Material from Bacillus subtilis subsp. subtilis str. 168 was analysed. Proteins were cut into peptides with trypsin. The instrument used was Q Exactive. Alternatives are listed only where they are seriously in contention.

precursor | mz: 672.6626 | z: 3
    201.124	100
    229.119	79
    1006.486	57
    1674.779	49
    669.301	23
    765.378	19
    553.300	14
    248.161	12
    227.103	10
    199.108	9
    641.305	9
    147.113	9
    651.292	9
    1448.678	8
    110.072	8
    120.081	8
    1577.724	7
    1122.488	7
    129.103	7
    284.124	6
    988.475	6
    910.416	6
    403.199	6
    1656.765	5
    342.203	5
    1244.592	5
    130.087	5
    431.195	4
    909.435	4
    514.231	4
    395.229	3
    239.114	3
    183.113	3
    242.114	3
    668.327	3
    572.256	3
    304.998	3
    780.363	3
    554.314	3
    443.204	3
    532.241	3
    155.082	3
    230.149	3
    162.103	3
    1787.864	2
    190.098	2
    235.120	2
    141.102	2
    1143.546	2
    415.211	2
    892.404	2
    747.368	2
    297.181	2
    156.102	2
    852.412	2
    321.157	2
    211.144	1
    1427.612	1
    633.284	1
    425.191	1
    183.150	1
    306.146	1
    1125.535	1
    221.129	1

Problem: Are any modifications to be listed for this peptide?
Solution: Yes. Mods: deamidation on N14.

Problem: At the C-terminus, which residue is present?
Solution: Lysine (K).

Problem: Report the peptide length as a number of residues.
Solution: 19 residues long.

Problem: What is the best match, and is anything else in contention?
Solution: DLLPEGFTHPGSPN(+0.98)GTFTK
Match confidence: secure

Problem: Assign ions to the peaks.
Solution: 201.12 (a2), 229.12 (b2), 1006.49 (y10), 1674.78 (y16), 669.30 (internal-PEGFTH), 765.38 (y7), 553.30 (y5), 248.16 (y2), 227.10 (internal-PE), 199.11 (internal-PE-CO), 147.11 (y1), 1448.68 (y14), 110.07 (H immonium), 120.08 (F immonium), 1577.72 (y15), 129.10 (y1-H2O), 284.12 (internal-PEG), 988.48 (y10-H2O), 1656.77 (y16-H2O), 342.20 (b3), 1244.59 (y12), 130.09 (y1-NH3), 431.20 (internal-PEGF), 909.44 (y9), 395.23 (y3), 239.11 (internal-TH), 242.11 (internal-PGS), 668.33 (y6), 780.36 (y15-H2O^2), 443.20 (internal-GFTH), 532.24 (internal-PEGFT), 155.08 (internal-PG), 230.15 (y2-H2O), 1787.86 (y17), 235.12 (internal-HP), 1143.55 (y11), 892.40 (y9-NH3), 747.37 (y7-H2O), 852.41 (y8), 211.14 (internal-LP), 183.15 (internal-LP-CO), 306.15 (internal-GFT), 1125.54 (y11-H2O)

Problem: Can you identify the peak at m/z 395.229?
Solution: m/z 395.229 is due to y3, that is, the last 3 residues (FTK), charge 1+.

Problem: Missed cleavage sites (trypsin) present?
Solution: No missed sites.

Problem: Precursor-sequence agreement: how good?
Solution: The error is +1.2 ppm, given a calculated m/z of 672.6618.